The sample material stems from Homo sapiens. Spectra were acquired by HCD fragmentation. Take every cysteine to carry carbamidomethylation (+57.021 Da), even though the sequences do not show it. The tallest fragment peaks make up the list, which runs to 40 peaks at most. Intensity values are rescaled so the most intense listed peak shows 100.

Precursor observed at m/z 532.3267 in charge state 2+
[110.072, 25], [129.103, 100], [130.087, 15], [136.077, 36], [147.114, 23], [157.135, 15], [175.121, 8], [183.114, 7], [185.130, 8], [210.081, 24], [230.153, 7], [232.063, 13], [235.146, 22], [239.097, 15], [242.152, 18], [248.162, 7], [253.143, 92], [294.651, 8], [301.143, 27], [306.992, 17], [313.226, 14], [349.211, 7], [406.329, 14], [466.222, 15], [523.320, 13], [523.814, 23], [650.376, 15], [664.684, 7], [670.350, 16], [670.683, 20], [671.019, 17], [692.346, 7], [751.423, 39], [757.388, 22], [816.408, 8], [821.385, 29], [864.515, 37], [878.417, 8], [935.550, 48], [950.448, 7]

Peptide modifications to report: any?
Nope.

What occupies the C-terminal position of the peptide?
Lysine, symbol K.

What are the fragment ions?
147.114  y1 +K
248.162  y2 +T
349.211  y3 +T
650.376  y6 +TSL
751.423  y7 +T
864.515  y8 +I
935.550  y9 +A
313.226  b3 +KAI
129.103  y1-H2O
130.087  y1-NH3
230.153  y2-H2O
183.114  b2-NH3
523.320  prec-H2O 2+
523.814  prec-NH3 2+

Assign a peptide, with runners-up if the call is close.
KAITTSLTTK - 99%